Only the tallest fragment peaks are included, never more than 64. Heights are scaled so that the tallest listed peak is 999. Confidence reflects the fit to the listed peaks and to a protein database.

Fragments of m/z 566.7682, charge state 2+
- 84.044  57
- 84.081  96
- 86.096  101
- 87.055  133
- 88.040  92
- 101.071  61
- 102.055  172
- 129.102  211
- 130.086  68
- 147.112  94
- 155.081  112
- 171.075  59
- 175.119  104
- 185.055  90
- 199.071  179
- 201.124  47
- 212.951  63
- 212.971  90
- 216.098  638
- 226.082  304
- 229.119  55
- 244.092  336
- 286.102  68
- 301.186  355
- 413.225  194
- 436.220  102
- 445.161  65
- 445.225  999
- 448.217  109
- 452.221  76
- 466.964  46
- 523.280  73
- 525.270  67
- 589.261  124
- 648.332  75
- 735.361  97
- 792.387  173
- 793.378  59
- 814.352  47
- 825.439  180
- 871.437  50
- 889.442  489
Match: NEPGSSIM(ox)PGK (almost certain)
Mods: oxidation on M8 | Elemental formula: C46H77N13O18S | Calculated mass: 1131.5230 Da | Error: -1.0 ppm | Explained intensity: 80% | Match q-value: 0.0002 | Taxon: Bos taurus | Observed mass: 1131.522 Da | Specificity: one end was not made by the enzyme
Ion assignments: y(9) 2+ 445.225 | a(2) 216.098 | y(9) 889.442 | y(3) 301.186 | b(2) 244.092 | b(2)-H2O 226.082 | y(1)-H2O 129.102 | y(9)-CH4SO 2+ 413.225 | y(9)-CH4SO 825.439 | y(8) 792.387 | E immonium 102.055 | a(1) 87.055 | int(PGSSIM(ox)) 589.261 | int(PG) 155.081 | y(4) 448.217 | y(9)-H2O 2+ 436.220 | L/I immonium 86.096 | y(7) 735.361 | K-NH3 immonium 84.081 | y(1) 147.112 | y(6) 648.332 | y(1)-NH3 130.086 | E-H2O immonium 84.044 | y(9)-H2O 871.437 | int(SI) 201.124

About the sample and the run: The biological source of the sample is Bos taurus. The sample: strain: German Holstein; material: kidney cortex and medulla; medium: total mixed ration, 15% crude protein. Digestion was done with trypsin. The instrument in this experiment was Q Exactive HF.